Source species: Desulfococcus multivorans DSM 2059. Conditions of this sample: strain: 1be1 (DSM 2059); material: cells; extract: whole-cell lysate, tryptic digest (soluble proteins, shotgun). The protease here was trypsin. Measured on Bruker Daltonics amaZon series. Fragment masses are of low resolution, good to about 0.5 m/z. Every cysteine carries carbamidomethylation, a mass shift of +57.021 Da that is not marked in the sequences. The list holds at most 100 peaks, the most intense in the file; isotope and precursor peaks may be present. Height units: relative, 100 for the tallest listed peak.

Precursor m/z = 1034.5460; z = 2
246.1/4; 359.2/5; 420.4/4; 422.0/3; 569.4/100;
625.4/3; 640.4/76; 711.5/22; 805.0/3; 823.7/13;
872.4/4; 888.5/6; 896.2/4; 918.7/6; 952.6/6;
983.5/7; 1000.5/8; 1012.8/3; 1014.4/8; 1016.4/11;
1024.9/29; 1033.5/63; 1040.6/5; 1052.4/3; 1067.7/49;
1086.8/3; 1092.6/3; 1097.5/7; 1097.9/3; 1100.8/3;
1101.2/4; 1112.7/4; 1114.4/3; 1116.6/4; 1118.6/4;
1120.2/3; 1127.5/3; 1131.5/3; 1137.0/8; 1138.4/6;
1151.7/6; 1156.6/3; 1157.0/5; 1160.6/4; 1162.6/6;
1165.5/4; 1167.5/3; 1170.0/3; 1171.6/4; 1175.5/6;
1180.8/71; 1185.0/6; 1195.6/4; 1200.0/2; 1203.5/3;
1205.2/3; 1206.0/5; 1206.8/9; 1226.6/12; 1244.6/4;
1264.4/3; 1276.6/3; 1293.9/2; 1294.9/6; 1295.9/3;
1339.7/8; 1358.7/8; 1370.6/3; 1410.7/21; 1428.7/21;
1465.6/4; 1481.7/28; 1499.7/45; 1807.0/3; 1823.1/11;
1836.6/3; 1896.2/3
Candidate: EEMAGGTVILNEIAAPLIAR
Est. probability: 90%
Modified residues: none; Formula: C90H154N24O29S; Error: -12.6 ppm; Cleavages seen: 9 of 19; Species: Desulfococcus multivorans; Neutral mass: 2067.077 Da; Order not fixed by the main ion series: E1-V8, N11-E12, P16-L17, A19-R20
Peak identities:
mz,ion
246.1,y2
359.2,y3
569.4,y5
640.4,y6
711.5,y7
888.5,b9
983.5,b10-H2O
1067.7,y10
1162.6,y11-H2O
1180.8,y11
1226.6,b12-H2O
1244.6,b12
1293.9,y12
1339.7,b13-H2O
1410.7,b14-H2O
1428.7,b14
1481.7,b15-H2O
1499.7,b15
1823.1,b18